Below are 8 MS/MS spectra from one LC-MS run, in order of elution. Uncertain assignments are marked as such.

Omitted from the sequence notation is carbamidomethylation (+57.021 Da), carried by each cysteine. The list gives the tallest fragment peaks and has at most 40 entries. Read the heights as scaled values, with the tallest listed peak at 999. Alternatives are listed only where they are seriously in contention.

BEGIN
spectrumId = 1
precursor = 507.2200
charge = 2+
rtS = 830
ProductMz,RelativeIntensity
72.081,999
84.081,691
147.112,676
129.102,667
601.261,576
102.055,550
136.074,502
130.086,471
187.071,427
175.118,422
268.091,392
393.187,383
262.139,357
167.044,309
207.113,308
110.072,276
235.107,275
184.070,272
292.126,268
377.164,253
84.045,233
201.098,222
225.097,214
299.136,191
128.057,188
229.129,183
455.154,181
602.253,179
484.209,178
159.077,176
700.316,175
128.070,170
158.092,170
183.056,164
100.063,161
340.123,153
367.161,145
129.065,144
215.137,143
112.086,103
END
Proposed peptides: none found

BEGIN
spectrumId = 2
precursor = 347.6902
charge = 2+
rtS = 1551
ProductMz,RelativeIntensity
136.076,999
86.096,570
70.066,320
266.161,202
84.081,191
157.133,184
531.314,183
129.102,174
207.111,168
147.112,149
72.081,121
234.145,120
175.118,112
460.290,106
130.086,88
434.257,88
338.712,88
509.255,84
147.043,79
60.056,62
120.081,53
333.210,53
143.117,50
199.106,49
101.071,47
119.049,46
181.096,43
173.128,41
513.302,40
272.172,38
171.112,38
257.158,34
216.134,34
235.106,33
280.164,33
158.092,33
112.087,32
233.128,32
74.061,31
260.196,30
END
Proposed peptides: not identified

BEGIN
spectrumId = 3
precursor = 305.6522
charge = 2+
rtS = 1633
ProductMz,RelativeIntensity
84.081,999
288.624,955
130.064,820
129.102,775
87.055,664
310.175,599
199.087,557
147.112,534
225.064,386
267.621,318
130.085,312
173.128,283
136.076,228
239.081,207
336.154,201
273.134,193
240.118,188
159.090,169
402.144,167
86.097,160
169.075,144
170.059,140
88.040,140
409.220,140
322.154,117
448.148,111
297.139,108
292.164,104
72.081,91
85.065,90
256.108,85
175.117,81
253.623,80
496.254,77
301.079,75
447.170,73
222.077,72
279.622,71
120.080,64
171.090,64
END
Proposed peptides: unidentified

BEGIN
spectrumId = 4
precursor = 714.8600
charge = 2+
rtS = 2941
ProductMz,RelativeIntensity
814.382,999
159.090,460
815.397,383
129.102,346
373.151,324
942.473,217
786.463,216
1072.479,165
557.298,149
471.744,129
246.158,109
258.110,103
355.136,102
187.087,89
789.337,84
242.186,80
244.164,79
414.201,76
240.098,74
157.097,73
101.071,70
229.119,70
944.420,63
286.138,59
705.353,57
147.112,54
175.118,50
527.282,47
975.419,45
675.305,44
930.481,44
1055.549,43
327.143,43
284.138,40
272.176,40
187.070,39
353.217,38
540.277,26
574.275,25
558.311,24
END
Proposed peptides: unknown

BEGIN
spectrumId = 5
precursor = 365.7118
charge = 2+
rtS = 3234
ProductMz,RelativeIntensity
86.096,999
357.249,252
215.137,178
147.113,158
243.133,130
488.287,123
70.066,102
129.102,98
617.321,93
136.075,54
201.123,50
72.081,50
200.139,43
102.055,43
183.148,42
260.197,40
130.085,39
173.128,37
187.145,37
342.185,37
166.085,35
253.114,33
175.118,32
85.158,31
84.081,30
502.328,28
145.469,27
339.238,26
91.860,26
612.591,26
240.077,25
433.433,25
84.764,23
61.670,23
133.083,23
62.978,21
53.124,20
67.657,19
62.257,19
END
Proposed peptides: no peptide assigned

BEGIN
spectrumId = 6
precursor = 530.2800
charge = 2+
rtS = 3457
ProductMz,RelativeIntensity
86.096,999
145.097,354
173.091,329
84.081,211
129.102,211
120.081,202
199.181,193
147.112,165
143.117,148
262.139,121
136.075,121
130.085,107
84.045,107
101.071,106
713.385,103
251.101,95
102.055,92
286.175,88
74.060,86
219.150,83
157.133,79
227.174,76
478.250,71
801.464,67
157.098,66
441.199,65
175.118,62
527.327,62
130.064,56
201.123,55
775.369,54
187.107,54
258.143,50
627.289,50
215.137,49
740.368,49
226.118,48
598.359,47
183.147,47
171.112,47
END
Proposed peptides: no confident match

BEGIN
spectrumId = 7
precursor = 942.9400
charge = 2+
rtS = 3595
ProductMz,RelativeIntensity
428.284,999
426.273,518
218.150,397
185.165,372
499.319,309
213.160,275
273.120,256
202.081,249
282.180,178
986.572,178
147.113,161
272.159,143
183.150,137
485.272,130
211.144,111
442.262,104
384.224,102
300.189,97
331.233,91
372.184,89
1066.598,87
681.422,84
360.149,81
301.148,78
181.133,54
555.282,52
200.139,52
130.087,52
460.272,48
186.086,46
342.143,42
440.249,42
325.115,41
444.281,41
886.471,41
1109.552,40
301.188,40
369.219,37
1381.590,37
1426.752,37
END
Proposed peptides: no confident match

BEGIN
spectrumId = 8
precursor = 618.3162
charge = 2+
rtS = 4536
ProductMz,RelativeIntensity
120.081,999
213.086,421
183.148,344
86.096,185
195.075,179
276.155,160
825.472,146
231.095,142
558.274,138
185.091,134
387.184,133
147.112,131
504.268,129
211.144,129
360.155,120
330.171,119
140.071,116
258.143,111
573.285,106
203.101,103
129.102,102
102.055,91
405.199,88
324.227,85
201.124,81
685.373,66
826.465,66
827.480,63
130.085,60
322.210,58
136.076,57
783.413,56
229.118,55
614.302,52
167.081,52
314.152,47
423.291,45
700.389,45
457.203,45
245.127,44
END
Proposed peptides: unassigned

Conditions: Material from Saccharomyces cerevisiae was analysed. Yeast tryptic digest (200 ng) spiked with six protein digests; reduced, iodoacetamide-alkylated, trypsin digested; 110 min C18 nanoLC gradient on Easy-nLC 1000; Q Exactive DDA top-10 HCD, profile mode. Experimental condition: strain: S288c (ATCC 204508); material: tryptic digest of whole cells with spiked-in protein digests; spike-in mixture: sample 1. Proteolysis: trypsin. Tandem mass spectra were obtained on Q Exactive by means of HCD fragmentation.